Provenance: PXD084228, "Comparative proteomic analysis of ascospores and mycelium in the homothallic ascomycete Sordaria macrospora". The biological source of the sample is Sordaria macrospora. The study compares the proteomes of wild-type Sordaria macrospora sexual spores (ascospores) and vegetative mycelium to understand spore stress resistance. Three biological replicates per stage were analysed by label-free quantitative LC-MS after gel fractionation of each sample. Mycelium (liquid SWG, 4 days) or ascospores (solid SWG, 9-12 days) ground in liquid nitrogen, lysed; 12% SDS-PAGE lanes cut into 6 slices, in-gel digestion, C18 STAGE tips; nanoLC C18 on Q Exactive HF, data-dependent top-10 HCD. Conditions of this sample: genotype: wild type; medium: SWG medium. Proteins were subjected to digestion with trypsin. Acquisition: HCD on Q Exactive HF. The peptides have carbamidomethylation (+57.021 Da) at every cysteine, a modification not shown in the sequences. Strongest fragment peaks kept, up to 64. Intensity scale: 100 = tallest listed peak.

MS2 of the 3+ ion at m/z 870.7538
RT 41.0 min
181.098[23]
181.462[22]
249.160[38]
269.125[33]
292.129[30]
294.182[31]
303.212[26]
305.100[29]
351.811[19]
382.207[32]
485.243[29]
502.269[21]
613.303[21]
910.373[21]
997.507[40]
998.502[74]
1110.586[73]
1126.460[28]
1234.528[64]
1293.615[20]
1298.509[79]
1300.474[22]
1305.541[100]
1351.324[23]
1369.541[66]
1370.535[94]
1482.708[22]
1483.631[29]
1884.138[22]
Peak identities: y2 +KR (303.212) | y9 (1126.460) | y11 +GD (1298.509) | y12 +A (1369.541) | b4 (502.269) | y12-CH4SO (1305.541) | b9-H2O (997.507) | b10-H2O (1110.586) | internal YQ (292.129) | y12 iso1 (1370.535)
Top candidate: QPLYQVNATLIAGDSEEDSM[Oxidation]EKR
Assignment confidence: 60%
Not ruled out: none found